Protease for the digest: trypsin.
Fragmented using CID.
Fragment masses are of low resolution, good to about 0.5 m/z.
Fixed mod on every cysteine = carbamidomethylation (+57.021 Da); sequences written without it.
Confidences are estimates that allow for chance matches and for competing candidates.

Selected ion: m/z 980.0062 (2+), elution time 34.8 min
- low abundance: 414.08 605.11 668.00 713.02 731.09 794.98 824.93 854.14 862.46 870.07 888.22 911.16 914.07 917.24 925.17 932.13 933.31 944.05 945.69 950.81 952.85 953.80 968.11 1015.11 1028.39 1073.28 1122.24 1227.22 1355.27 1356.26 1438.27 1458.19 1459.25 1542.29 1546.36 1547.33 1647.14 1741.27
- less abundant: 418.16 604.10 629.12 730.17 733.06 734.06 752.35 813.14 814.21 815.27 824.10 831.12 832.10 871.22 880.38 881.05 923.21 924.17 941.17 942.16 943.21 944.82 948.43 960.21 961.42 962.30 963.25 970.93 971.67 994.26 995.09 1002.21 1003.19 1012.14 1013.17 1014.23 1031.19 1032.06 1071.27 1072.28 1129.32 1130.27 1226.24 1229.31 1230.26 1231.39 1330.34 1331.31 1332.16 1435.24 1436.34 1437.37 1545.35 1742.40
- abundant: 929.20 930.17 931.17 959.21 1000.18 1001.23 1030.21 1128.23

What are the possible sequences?
AQLTSQTTGAAPVEGETVAK (firm)

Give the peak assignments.
414.08 is b4; 604.10 is y6; 605.11 is y6+i; 629.12 is b6; 713.02 is b7-NH3; 730.17 is b7; 731.09 is b7+i; 733.06 is y7; 734.06 is y7+i; 813.14 is b8-H2O; 824.10 is y17(2+); 831.12 is b8; 870.07 is b9-H2O; 880.38 is y18(2+); 888.22 is b9; 911.16 is y9-H2O; 929.20 is y9; 930.17 is y9+i; 941.17 is b10-H2O; 959.21 is b10; 960.21 is b10+i; 970.93 is precursor-H2O(2+); 1000.18 is y10; 1001.23 is y10+i; 1012.14 is b11-H2O; 1030.21 is b11; 1031.19 is b11+i; 1071.27 is y11; 1128.23 is y12; 1129.32 is y12+i; 1226.24 is b13; 1227.22 is b13+i; 1229.31 is y13; 1230.26 is y13+i; 1330.34 is y14; 1331.31 is y14+i; 1355.27 is b14

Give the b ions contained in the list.
b4, b6, b7, b8, b9, b10, b11, b13 and b14.

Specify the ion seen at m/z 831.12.
m/z: 831.12 | Ion: b8 | Description: the first 8 residues (AQLTSQTT), charge 1+

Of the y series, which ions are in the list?
y6, y7, y9, y10, y11, y12, y13, y14, y17 and y18.

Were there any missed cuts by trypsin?
Missed sites: 0.